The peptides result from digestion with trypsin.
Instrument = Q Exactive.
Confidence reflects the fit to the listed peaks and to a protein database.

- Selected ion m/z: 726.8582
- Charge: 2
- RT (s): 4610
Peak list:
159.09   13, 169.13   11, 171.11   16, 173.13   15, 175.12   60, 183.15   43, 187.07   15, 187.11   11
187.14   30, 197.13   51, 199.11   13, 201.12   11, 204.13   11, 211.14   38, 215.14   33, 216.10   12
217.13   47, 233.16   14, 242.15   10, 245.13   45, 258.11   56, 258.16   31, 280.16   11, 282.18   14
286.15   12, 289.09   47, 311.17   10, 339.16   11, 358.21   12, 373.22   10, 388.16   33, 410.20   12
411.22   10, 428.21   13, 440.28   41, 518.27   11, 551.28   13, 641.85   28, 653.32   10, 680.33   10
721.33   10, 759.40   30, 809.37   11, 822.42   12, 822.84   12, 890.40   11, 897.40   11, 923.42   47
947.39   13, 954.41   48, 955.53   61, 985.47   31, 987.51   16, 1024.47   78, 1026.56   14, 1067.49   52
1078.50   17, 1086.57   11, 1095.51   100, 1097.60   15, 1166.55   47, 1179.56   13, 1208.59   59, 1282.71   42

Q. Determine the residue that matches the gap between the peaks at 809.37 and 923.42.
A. The gap amounts to 114.05; the matching residue is asparagine (N) at residue mass 114.04.

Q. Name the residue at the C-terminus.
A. Arginine, R.

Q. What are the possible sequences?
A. FPLATNEEYVNR - 99%

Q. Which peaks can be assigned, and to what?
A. y1 (175.12), a2 (217.13), b2 (245.13), internal PLA (282.18), b3 (358.21), y4 (551.28), y11²⁺ (653.32), y5 (680.33), y6 (809.37), y7 (923.42), y8 (1024.47), y9 (1095.51), y10 (1208.59)

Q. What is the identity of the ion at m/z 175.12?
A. m/z 175.12 is assigned as y1, that is, the last residue (R), charge 1+.

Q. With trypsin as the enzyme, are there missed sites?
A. Missed cleavages: none.

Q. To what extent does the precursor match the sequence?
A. A theoretical m/z of 726.8595 puts the error at -1.8 ppm.